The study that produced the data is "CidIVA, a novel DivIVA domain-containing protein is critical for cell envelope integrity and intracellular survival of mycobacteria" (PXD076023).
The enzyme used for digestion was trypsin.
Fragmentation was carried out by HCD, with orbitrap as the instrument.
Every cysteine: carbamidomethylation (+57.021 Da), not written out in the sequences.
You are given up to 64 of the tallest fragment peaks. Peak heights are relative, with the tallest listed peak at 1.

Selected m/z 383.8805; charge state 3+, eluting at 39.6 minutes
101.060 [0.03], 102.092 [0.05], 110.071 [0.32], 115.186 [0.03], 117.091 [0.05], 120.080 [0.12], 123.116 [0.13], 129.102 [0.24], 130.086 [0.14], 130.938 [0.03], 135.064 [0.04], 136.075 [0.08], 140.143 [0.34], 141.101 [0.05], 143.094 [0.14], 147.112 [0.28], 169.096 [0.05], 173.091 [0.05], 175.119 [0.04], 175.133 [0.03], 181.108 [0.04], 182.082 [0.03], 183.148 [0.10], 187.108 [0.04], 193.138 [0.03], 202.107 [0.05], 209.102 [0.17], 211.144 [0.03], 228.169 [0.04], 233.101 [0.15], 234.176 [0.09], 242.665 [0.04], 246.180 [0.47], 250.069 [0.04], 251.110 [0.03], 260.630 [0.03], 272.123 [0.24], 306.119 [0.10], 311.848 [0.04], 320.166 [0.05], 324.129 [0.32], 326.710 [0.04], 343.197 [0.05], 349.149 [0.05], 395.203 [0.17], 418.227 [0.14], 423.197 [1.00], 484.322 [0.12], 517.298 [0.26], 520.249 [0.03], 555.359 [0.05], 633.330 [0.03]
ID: HADVPIVGDVK
Confidence: 0.99
Alternatives: none
Mods: none
Molecular formula: C51H84N14O16
Theoretical neutral mass: 1148.6190 Da
Precursor error: +0.6 ppm
Intensity explained: 67%
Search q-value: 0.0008
Assigned peaks:
- y1, 147.112
- y2, 246.180
- y3^2+, 181.108
- y4, 418.227
- y5, 517.298
- b2, 209.102
- b3, 324.129
- b4, 423.197
- b5, 520.249
- b5^2+, 260.630
- b6, 633.330
- y1-H2O, 129.102
- y1-NH3, 130.086
- y2-H2O, 228.169
- y3-H2O, 343.197
- b3-H2O, 306.119
- a4, 395.203
- PI-CO internal, 183.148
- PI internal, 211.144
- VGD internal, 272.123
- imm(H), 110.071